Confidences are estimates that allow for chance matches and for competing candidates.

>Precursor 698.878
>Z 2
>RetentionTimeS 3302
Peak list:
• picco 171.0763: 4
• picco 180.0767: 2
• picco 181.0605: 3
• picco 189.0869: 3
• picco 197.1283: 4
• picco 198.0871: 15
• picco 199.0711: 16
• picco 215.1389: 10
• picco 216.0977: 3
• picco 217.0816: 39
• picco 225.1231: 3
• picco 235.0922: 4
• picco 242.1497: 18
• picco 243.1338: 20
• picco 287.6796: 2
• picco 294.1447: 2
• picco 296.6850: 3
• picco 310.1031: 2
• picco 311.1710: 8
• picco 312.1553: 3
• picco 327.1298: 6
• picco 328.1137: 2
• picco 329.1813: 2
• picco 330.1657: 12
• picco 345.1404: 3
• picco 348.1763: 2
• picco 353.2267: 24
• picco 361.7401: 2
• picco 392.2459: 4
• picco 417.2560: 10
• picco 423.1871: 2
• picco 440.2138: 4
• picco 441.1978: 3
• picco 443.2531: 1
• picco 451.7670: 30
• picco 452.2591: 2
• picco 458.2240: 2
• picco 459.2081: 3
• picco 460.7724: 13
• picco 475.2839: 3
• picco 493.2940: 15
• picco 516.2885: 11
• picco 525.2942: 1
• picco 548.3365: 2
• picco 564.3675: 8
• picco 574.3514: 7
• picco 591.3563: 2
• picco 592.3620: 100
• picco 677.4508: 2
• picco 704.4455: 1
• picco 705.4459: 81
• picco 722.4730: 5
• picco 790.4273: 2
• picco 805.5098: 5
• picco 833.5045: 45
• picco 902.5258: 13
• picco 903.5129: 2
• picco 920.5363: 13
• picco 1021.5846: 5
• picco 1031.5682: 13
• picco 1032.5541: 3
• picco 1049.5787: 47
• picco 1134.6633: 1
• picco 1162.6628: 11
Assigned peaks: 198.09 is internal QS-H2O | 215.14 is internal EL-CO | 216.10 is internal QS | 217.08 is y(2)-H2O | 225.12 is internal EL-H2O | 235.09 is y(2) | 242.15 is internal LQ | 243.13 is internal EL | 311.17 is internal LQS-H2O | 327.13 is internal QSE-H2O | 329.18 is internal LQS | 330.17 is y(3)-H2O | 345.14 is internal QSE | 348.18 is y(3) | 392.25 is b(1) | 458.22 is internal LQSE | 459.21 is y(4)-H2O | 475.28 is b(2)-H2O | 493.29 is b(2) | 564.37 is a(3) | 574.35 is b(3)-H2O | 592.36 is b(3) | 677.45 is a(4) | 705.45 is b(4) | 805.51 is a(5) | 833.50 is b(5) | 902.53 is b(6)-H2O | 903.51 is b(6)-NH3 | 920.54 is b(6) | 1021.58 is a(7) | 1031.57 is b(7)-H2O | 1032.55 is b(7)-NH3 | 1049.58 is b(7) | 1134.66 is a(8) | 1162.66 is b(8)
Candidate sequences:
#1 [TMTpro]-STVLQSELES | 99%
Mods: a TMTpro tag on the N-terminus | Calculated monoisotopic mass: 1395.7418 Da | Intensity explained: 77% | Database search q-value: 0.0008 | Protein match: Geranylgeranyl transferase type-2 subunit alpha (Rabggta, Q9JHK4) | Cleavage: one end was not made by the enzyme

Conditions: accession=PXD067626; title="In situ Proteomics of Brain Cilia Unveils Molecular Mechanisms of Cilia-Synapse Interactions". Sample origin: Mus musculus. Streptavidin bead enrichment of biotinylated proteins, on-bead trypsin digestion, TMTpro labelling, pooling, high-pH reversed-phase fractionation (6 or 12 fractions); nanoLC on Accucore C18 with FAIMS on Orbitrap Exploris 480 or Ascend, HCD MS2. Proteins were subjected to digestion with trypsin. Fragmentation type: HCD.